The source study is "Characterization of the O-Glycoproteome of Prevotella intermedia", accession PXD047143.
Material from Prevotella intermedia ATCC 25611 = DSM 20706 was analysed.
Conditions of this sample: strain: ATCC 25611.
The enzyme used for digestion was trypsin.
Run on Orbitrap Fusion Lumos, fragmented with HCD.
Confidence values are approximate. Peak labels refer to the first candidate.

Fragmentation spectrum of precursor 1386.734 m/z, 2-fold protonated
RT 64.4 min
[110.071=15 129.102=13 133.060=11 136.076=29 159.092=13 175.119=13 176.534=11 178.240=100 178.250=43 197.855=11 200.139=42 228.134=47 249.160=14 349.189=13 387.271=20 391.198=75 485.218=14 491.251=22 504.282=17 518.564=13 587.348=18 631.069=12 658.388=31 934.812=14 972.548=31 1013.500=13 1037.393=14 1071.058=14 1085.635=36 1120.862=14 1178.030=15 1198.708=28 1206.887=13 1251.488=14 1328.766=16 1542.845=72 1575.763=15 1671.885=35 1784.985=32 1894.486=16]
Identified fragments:
175.12 y(1) +R
387.27 y(3) +LV
587.35 y(5) +AE
658.39 y(6) +A
972.55 y(9) +NTV
1085.64 y(10) +L
1198.71 y(11) +L
1542.85 y(14) +SQE
1671.89 y(15) +E
1784.99 y(16) +I
1071.06 y(19)++ +PC[+57.0215]V
228.13 b(2) +NI
391.20 b(3) +Y
504.28 b(4) +I
200.14 a(2)
136.08 immonium Y
Top candidate: NIYIAGPC[+57.0215]VIESQELLNTVAAELVR (0.99)
Modifications: carbamidomethylation on C8 | Formula: C122H202N32O39S | Matched intensity: 55%